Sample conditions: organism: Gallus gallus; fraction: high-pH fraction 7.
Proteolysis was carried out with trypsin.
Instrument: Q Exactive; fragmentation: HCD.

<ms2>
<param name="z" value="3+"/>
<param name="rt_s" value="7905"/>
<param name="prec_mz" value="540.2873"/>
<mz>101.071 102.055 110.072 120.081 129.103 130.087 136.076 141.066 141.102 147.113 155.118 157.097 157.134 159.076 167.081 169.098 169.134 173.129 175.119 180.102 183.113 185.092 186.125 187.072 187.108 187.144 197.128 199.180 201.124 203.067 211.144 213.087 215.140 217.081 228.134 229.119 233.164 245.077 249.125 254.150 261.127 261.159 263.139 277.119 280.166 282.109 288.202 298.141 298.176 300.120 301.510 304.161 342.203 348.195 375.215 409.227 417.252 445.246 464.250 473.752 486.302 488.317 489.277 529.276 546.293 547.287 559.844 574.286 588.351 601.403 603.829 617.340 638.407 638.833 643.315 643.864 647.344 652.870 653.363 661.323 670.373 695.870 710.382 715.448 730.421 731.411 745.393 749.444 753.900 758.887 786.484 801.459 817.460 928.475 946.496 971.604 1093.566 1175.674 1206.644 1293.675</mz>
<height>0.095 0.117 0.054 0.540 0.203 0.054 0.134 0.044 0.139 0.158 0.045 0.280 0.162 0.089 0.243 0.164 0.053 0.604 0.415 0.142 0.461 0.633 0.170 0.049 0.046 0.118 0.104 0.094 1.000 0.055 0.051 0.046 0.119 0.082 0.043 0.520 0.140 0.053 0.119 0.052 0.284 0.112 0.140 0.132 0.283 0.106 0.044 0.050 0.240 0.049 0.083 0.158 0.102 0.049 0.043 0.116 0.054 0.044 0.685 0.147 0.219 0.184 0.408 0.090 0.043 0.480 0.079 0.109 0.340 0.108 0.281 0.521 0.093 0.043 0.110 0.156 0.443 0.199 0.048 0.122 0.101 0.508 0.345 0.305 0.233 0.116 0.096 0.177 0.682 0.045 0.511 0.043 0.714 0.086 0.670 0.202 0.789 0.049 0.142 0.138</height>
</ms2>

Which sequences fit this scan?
{"LDPSIFESLQK(cam)ER": "high"}

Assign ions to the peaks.
immonium Q = 101.071, immonium E = 102.055, immonium F = 120.081, internal PS-CO = 157.097, internal PS-H2O = 167.081, y1 = 175.119, internal PS = 185.092, a2 = 201.124, internal DP = 213.087, internal ES = 217.081, b2 = 229.119, internal IF-CO = 233.164, internal FE-CO = 249.125, internal IF = 261.159, internal FE = 277.119, internal DPS-H2O = 282.109, a3 = 298.176, internal DPS = 300.120, y2 = 304.161, internal SIF = 348.195, y6++ = 409.227, internal PSIF = 445.246, y11+++ = 464.250, y7++ = 473.752, y3 = 489.277, y8++ = 547.287, internal PSIFE = 574.286, y9++ = 603.829, y4 = 617.340, y10-NH3++ = 638.833, y10++ = 647.344, internal PSIFES = 661.323, y11++ = 695.870, y5 = 730.421, y6 = 817.460, y7 = 946.496, y8 = 1093.566, y9 = 1206.644, y10 = 1293.675